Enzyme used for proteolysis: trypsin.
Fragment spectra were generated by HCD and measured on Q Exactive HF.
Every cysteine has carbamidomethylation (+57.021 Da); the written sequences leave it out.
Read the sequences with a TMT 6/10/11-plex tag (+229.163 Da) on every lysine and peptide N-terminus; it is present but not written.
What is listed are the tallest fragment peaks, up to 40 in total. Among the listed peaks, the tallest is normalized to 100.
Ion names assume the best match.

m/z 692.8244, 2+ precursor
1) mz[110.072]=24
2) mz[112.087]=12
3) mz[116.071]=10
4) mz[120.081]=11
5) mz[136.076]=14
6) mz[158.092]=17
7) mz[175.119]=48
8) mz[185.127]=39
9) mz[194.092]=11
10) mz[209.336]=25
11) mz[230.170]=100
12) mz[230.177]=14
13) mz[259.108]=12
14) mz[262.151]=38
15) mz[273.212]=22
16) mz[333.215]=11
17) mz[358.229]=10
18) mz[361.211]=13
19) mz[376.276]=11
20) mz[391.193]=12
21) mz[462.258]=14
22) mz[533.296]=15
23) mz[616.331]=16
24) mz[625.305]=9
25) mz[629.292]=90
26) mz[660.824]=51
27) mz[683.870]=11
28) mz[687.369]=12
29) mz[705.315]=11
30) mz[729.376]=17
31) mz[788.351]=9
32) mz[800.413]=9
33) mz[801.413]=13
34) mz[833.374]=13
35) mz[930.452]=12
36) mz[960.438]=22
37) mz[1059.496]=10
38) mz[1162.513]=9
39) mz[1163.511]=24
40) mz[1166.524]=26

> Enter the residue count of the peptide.
Peptide length = 10 residues.

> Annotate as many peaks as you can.
175.119 → y1 +R
262.151 → y2 +S
391.193 → y3 +E
705.315 → y6 +ANE
361.211 → b1 +M
462.258 → b2 +T
533.296 → b3 +A
158.092 → y1-NH3
788.351 → y7-CH4SO
960.438 → y9-CH4SO
616.331 → b4-CH4SO
687.369 → b5-CH4SO
801.413 → b6-CH4SO
930.452 → b7-CH4SO
1059.496 → b8-CH4SO
333.215 → a1
660.824 → p-CH4SO(2+)
112.087 → imm. R-NH3
230.170 → intact tag

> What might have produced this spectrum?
{"MTAM[Oxidation]ANEESR": 0.99}

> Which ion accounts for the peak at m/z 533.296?
The signal at m/z 533.296 corresponds to b3, namely the first 3 residues (MTA), charge 1+.